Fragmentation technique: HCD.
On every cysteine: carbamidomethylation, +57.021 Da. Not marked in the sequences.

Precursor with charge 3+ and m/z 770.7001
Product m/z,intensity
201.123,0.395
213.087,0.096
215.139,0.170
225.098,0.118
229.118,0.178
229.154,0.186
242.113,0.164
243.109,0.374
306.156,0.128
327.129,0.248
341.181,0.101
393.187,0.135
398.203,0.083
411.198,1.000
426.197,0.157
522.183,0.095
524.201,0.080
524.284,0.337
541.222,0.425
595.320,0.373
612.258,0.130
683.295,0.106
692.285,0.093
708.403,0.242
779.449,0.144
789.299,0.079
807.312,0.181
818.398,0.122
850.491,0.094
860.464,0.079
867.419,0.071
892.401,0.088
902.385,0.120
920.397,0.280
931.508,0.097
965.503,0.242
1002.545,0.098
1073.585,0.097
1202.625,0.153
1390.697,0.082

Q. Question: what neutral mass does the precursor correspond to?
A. First m/z − 1.00728, then × 3: 2309.078 Da.

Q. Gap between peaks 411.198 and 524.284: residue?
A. The spacing comes out at 113.086. That corresponds to leucine or isoleucine (L/I), residue mass 113.084.

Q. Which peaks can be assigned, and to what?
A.
m/z 243.109: y2
m/z 411.198: y4
m/z 524.284: y5
m/z 595.320: y6
m/z 708.403: y7
m/z 965.503: y10
m/z 1390.697: y14
m/z 229.118: b2
m/z 807.312: b8
m/z 920.397: b9
m/z 225.098: y2-H2O
m/z 393.187: y4-H2O
m/z 789.299: b8-H2O
m/z 902.385: b9-H2O
m/z 201.123: a2
m/z 892.401: a9
m/z 213.087: internal PD
m/z 306.156: internal PAH
m/z 327.129: internal PDN
m/z 426.197: internal PDNV
m/z 541.222: internal PDNVD
m/z 612.258: internal PDNVDA

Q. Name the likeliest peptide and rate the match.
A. N[Deamidated]ISDGFDGIPDNVDAALALPAHS (99%)

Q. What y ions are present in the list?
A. y2, y4, y5, y6, y7, y10 and y14.

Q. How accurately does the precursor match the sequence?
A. The calculated m/z equals 770.7010; accordingly, the error equals -1.2 ppm.

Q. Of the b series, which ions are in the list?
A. b2, b8 and b9.